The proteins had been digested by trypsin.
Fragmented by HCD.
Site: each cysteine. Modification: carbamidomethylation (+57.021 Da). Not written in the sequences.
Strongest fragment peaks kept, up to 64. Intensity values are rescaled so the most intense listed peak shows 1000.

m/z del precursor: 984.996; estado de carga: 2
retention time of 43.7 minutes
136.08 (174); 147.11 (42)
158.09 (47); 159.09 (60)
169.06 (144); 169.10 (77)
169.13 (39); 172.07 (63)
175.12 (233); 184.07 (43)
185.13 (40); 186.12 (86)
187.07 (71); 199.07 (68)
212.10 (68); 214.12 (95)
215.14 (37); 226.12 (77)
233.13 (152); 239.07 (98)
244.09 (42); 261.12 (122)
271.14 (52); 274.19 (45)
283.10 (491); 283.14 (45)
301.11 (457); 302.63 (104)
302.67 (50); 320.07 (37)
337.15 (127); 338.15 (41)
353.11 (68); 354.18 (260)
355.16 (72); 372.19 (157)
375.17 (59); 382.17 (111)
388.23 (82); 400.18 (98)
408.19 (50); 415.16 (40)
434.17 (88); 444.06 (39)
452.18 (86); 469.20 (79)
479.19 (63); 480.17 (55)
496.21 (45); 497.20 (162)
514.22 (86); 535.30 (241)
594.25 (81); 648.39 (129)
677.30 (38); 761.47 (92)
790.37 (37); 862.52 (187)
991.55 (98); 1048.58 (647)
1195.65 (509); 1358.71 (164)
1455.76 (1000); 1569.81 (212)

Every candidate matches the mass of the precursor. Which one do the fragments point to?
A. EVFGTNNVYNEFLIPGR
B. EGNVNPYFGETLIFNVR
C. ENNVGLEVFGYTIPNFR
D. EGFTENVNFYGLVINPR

(B)

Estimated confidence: 0.99
Ions assigned: y12 at 1455.76, y9 at 1048.58, y10 at 1195.65, b3-H2O at 283.10, b3 at 301.11, y4 at 535.30, y1 at 175.12, y13 at 1569.81, y7 at 862.52, imm(Y) at 136.08, y11 at 1358.71, b5-NH3 at 497.20, a4 at 372.19, int PY-CO at 233.13, b2-H2O at 169.06, y5 at 648.39, int PY at 261.12, b4-H2O at 382.17, b4 at 400.18, y8 at 991.55, int NV at 214.12, y6 at 761.47, b5 at 514.22, int NV-CO at 186.12, y3 at 388.23, b6-NH3 at 594.25, b2 at 187.07, int NP at 212.10, int GN at 172.07, int NPY at 375.17, int GNV at 271.14, int PYF at 408.19, y1-NH3 at 158.09, b5-H2O at 496.21, y2 at 274.19, int TL at 215.14